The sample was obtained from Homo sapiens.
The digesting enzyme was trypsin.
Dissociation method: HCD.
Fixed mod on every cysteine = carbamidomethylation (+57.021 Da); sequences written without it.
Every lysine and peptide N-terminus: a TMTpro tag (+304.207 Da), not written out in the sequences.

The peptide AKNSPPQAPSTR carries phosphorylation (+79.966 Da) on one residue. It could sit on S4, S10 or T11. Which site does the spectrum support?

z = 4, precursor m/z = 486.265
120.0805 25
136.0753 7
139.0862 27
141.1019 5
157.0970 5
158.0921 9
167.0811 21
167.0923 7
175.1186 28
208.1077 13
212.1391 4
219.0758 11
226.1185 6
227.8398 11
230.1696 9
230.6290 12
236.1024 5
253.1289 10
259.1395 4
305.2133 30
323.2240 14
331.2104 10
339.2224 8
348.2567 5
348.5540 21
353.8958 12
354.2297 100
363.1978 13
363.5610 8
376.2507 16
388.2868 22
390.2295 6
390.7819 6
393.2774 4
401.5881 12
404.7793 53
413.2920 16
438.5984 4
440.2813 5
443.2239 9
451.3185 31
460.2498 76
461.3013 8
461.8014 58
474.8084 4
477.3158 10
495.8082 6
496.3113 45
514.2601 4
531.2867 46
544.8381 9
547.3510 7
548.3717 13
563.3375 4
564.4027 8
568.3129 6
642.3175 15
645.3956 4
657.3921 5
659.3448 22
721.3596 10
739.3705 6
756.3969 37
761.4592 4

y4+ at 460.2498, y5+ at 531.2867 and y7+ at 756.3969 will fit S4 but will not fit S10. y4+ at 460.2498, y5+ at 531.2867 and y7+ at 756.3969 can be explained by S4 but not by T11. Answer: S4 (AKNS(ph)PPQAPSTR).

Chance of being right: 0.99
Peak labels:
m/z 460.2498: y4+
m/z 461.8014: b3++
m/z 404.7793: b2++
m/z 531.2867: y5+
m/z 496.3113: b4-H3PO4++
m/z 756.3969: y7+
m/z 305.2133: tag ion
m/z 175.1186: y1+
m/z 659.3448: y6+
m/z 376.2507: b1+
m/z 642.3175: y6-NH3+
m/z 363.1978: y3+
m/z 230.6290: y4++
m/z 544.8381: b5-H3PO4++
m/z 443.2239: y4-NH3+
m/z 158.0921: y1-NH3+
m/z 547.3510: int KN
m/z 226.1185: int PQ
m/z 739.3705: y7-NH3+
m/z 657.3921: b7-H3PO4++
m/z 348.2567: a1+
m/z 259.1395: y2-NH3+
m/z 514.2601: y5-NH3+